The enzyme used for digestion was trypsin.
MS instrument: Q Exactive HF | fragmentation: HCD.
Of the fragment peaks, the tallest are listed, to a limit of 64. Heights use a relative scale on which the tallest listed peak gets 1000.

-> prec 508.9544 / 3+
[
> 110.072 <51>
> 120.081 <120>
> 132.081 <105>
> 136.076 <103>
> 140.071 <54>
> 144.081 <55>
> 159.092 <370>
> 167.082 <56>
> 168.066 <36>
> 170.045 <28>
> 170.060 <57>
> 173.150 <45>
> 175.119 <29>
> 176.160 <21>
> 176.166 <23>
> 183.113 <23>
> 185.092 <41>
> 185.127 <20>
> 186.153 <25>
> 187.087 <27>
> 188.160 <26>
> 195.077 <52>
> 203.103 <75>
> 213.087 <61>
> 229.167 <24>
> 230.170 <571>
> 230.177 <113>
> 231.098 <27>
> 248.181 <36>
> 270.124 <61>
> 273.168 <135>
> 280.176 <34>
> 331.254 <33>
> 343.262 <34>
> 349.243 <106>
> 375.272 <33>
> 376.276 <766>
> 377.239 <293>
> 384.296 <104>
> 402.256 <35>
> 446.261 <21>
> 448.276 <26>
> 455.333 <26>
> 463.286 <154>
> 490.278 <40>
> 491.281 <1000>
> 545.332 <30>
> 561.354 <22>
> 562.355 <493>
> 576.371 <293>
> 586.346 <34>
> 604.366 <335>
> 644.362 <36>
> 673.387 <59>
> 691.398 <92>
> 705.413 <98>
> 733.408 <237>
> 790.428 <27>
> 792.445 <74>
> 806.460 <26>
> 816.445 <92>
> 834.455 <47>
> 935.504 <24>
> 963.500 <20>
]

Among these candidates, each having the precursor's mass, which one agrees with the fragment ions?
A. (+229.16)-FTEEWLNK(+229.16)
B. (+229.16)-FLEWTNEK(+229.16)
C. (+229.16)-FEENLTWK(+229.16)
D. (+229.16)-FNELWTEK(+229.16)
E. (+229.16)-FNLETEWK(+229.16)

Choice E, (+229.16)-FNLETEWK(+229.16).

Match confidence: very strong
Identified fragments: {"376.276": "y1", "562.355": "y2", "691.398": "y3", "792.445": "y4", "377.239": "b1", "491.281": "b2", "604.366": "b3", "733.408": "b4", "834.455": "b5", "963.500": "b6", "545.332": "y2-NH3", "273.168": "y2-NH3 2+", "673.387": "y3-H2O", "816.445": "b5-H2O", "349.243": "a1", "463.286": "a2", "576.371": "a3", "705.413": "a4", "806.460": "a5", "935.504": "a6", "203.103": "int(ET-CO)", "213.087": "int(ET-H2O)", "231.098": "int(ET)", "120.081": "imm(F)", "159.092": "imm(W)", "230.170": "whole tag"}